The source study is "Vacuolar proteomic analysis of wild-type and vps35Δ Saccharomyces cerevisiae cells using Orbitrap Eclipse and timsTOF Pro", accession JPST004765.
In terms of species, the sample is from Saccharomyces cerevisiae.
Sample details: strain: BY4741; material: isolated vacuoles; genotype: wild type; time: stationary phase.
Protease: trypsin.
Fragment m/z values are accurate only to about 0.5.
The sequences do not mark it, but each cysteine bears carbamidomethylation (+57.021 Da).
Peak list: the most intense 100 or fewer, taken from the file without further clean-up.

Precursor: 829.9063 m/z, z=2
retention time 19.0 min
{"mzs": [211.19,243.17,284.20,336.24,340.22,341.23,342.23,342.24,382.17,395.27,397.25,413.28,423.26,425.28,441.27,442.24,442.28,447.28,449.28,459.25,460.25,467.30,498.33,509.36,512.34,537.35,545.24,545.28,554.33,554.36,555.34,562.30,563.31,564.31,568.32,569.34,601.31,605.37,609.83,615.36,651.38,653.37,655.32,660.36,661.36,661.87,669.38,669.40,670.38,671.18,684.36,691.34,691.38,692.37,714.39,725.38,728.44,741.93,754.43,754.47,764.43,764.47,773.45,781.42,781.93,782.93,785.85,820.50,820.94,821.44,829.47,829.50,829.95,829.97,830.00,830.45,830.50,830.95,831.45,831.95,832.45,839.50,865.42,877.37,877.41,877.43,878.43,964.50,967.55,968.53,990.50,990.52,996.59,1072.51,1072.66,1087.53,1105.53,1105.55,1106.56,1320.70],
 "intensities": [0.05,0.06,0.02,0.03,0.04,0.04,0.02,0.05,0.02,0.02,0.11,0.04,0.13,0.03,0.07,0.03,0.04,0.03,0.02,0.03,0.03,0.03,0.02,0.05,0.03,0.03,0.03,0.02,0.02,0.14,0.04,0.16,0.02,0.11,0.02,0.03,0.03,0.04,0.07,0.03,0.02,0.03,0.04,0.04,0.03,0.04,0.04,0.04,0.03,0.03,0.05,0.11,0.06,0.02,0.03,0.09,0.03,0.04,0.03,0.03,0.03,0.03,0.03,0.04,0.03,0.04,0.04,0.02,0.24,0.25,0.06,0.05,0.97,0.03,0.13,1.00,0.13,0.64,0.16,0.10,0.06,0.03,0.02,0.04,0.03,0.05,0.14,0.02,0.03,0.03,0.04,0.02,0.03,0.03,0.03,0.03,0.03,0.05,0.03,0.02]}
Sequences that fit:
1. PLETIDLWEDHYK: near certain, 99%
Modified residues: none; Chemical formula: C77H111N17O24; Explained intensity: 22%; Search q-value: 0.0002; Precursor neutral mass: 1657.798 Da; Order not shown by the fragments: H11-K13
Labelled peaks: 447.28 [y3], 562.30 [y4], 691.34 [y5], 877.43 [y6], 990.50 [y7], 1105.55 [y8], 609.83 [y9^2], 660.36 [y10^2], 781.42 [y12^2], 211.19 [b2], 340.22 [b3], 441.27 [b4], 554.36 [b5], 669.38 [b6], 968.53 [b8], 545.24 [y4-NH3], 1087.53 [y8-H2O], 423.26 [b4-H2O], 651.38 [b6-H2O], 764.47 [b7-H2O], 413.28 [a4], 820.94 [precursor-H2O^2], 442.24 [b4 iso1], 555.34 [b5 iso1], 563.31 [y4 iso1], 1106.56 [y8 iso1]